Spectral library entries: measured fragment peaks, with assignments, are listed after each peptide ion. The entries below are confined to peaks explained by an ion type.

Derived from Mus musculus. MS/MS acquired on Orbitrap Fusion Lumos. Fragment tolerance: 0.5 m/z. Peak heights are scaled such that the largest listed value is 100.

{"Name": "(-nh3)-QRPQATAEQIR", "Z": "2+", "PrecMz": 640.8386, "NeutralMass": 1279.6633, "peaks": [[175.1,72,"y1+"],[240.2,48,"a2+"],[268.2,100,"b2+"],[271.2,20,"y2-NH3+"],[365.2,19,"b3+"],[416.2,21,"y3+"],[493.2,18,"b4+"],[507.4,20,"y9++"],[616.3,21,"y5+"],[717.3,21,"y6+"],[719.4,23,"b7-NH3+"],[736.3,24,"b7+"],[788.3,50,"y7+"],[865.4,37,"b8+"],[993.4,22,"b9+"],[1013.4,78,"y9+"],[1014.4,49,"y9+ isotope"]]}
Probability: 99%

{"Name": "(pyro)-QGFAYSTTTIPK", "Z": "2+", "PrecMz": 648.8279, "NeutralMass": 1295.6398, "peaks": [[120.3,22,"imm. F"],[129.2,21,"y1-H2O+"],[136.1,40,"imm. Y"],[147.2,25,"y1+"],[169.1,9,"b2+"],[226.2,22,"y2-H2O+"],[244.2,100,"y2+"],[288.2,29,"a3+"],[316.2,60,"b3+"],[357.2,10,"y3+"],[359.2,26,"a4+"],[387.2,47,"b4+"],[388.2,14,"b4+ isotope"],[550.2,11,"b5+"],[559.4,9,"y5+"],[593.4,7,"y11++"],[660.4,9,"y6+"],[747.4,25,"y7+"],[748.3,10,"y7+ isotope"]]}
Probability: 99%

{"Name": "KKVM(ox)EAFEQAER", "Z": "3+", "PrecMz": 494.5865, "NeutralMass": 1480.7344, "peaks": [[129.2,100,"b2++"],[175.1,45,"y1+"],[240.2,14,"b2-NH3+"],[338.2,17,"b3-H2O+"],[358.1,10,"y3-NH3+"],[375.2,32,"y3+"],[485.2,12,"b4-H2O+ or y4-H2O+"],[503.2,17,"y4+"],[614.3,9,"b5-H2O+ or y5-H2O+"],[632.3,22,"y5+ or b5+"],[779.3,18,"y6+"]]}
Probability: 99%

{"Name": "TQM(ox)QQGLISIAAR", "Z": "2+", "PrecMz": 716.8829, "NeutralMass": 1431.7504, "peaks": [[175.1,94,"y1+"],[213.2,44,"b2-NH3+"],[228.2,20,"y2-H2O+"],[229.1,30,"y2-NH3+"],[230.2,54,"b2+"],[246.1,30,"y2+"],[317.3,33,"y3+"],[430.4,22,"y4+"],[517.3,82,"y5+"],[518.3,26,"y5+ isotope"],[630.3,65,"y6+"],[631.4,22,"y6+ isotope"],[800.5,100,"y8+"],[801.6,30,"y8+ isotope"],[928.5,55,"y9+"],[929.6,27,"y9+ isotope"],[1056.7,56,"y10+"],[1057.5,22,"y10+ isotope"],[1203.6,22,"y11+"]]}
Probability: 99%